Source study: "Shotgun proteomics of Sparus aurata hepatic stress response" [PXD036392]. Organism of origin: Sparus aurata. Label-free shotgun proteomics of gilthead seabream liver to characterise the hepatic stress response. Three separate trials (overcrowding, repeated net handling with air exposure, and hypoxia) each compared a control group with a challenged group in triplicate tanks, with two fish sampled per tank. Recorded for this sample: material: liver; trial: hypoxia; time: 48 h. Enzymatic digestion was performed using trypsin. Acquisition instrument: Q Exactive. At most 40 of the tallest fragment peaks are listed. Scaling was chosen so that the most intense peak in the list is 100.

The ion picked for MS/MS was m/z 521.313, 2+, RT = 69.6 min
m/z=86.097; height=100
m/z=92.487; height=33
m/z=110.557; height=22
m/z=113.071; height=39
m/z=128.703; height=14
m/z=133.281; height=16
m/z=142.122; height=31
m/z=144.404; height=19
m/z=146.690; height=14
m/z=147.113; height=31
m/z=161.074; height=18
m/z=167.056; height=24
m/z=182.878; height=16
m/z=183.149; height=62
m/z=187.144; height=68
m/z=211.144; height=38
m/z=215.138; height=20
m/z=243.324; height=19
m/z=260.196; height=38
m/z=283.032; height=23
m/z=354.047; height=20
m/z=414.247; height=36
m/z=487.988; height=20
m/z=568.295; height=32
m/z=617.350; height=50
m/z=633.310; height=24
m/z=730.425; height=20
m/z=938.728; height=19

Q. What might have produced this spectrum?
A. ITPLVEEIK
Match confidence: confident, 99%

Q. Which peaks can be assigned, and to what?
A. 147.113 is y1 +K | 260.196 is y2 +I | 617.350 is y5 +VEE | 414.247 is y7^2 +PL | 215.138 is b2 +IT | 187.144 is a2 | 183.149 is int PL-CO | 211.144 is int PL | 568.295 is int PLVEE | 86.097 is Imm-L/I

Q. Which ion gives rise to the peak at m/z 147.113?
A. m/z 147.113, ion y1, the last residue (K), charge 1+.

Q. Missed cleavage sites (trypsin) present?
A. Missed sites: 0.

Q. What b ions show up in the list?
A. b2.